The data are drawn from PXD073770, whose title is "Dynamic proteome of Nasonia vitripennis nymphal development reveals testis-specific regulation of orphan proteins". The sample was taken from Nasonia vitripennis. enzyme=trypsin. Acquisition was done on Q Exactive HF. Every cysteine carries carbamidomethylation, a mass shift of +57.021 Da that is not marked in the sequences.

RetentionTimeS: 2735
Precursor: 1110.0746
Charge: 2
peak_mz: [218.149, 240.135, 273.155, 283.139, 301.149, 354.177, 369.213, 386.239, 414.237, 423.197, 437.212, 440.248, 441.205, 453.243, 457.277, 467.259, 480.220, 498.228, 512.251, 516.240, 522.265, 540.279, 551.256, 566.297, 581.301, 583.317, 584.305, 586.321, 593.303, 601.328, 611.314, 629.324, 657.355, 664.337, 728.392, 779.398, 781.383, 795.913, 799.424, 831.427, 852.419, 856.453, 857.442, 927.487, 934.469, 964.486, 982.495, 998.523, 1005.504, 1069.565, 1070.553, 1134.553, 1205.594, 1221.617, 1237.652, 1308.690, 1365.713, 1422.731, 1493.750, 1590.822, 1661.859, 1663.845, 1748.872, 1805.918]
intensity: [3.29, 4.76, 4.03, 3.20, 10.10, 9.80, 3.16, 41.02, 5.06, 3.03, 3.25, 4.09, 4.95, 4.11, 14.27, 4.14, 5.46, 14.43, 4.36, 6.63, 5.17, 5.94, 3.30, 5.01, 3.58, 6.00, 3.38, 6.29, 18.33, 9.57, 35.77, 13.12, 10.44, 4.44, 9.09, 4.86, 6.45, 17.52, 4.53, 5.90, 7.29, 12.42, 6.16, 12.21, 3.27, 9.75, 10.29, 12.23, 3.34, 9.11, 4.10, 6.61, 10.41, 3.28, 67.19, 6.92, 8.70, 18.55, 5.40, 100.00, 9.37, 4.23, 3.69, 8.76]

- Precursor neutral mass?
  2218.135 Da [(m/z − 1.00728) × 2].

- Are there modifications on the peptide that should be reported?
  No, there is none to report.

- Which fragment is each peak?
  {"1590.822": "y20", "1237.652": "y15", "386.239": "y4", "611.314": "b8-18", "1422.731": "y18", "795.913": "y20(2+)", "457.277": "y5", "629.324": "b8", "856.453": "y10", "998.523": "y12", "927.487": "y11", "657.355": "y7", "982.495": "b13", "301.149": "int. GSGV", "354.177": "int. PAGGA", "964.486": "b13-18", "601.328": "a8", "1661.859": "y21", "1069.565": "y13", "728.392": "y8", "1805.918": "y23", "1365.713": "y17", "1308.690": "y16", "586.321": "y6", "540.279": "b7-18", "831.427": "y21(2+)", "414.237": "b5", "779.398": "b10-18", "240.135": "b3-18", "799.424": "y9", "453.243": "b6-18", "440.248": "y5-17", "218.149": "y2", "1221.617": "b16", "283.139": "int. PAGG", "369.213": "y4-17"}

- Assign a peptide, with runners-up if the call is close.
  IGSGVGSAPAGGAPAAAAGAAAEAPAAK [99%]

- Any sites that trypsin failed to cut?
  No missed cleavages.